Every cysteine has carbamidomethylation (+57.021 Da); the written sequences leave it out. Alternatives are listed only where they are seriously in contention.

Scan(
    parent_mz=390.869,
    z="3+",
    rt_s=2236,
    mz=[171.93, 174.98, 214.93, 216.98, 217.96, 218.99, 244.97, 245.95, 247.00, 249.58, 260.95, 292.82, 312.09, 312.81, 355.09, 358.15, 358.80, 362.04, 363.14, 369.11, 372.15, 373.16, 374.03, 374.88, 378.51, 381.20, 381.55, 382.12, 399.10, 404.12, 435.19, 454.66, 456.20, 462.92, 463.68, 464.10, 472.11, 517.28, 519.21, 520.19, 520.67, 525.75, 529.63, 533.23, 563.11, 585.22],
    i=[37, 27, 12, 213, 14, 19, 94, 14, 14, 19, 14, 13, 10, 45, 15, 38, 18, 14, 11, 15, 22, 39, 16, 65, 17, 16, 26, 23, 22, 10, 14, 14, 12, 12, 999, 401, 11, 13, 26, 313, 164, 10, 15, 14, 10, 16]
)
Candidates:
1. MIGLEEVSHR [0.99]
Mods: none | Calculated mass: 1169.5863 Da | Bond coverage: 4 of 9 | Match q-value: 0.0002 | Precursor neutral mass: 1169.585 Da | Residues whose order the peaks leave open: G3-V7, S8-H9
Annotated peaks: 174.98: y1; 216.98: a2; 244.97: b2; 382.12: y3-NH3; 399.10: y3; 463.68: y8 2+; 520.19: y9 2+

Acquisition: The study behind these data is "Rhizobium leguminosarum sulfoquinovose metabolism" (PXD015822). The biological source of the sample is Rhizobium cf. leguminosarum. Enzyme: trypsin. The fragmentation method was CID, and the measurements were made on LTQ Orbitrap Elite. MS2 resolution: low (0.5 m/z tolerance).